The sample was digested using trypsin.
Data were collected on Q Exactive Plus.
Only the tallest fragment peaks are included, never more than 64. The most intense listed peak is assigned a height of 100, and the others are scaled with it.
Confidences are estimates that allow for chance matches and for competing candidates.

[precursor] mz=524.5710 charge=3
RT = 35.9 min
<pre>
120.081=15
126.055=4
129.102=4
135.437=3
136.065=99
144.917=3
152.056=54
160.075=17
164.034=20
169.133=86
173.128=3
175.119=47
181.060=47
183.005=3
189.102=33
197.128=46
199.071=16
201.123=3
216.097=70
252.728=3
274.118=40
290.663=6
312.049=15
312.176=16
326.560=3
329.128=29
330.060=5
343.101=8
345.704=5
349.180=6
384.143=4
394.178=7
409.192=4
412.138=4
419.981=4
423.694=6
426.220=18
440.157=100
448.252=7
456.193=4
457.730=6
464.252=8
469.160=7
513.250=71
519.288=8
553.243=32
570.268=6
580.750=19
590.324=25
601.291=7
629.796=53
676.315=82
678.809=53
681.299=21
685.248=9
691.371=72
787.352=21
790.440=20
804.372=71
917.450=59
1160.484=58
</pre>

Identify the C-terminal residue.
The residue is arginine (R).

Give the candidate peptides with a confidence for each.
SQPVY[Phospho]IQYSNHR
Confidence in the match: 99%

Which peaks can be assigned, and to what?
- internal PVY[Phospho], 440.157
- y5, 676.315
- y4, 513.250
- y6, 804.372
- b2, 216.097
- y7, 917.450
- y8, 1160.484
- y10++, 678.809
- y1, 175.119
- internal PVY[Phospho]I, 553.243
- y6-NH3, 787.352
- internal PVY[Phospho]IQ, 681.299
- y8++, 580.750
- y3, 426.220
- y2, 312.176
- b2-NH3, 199.071
- y6-NH3++, 394.178
- y3-NH3, 409.192

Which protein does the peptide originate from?
Polypyrimidine tract-binding protein 3 (PTBP3, O95758), residues 123 to 134.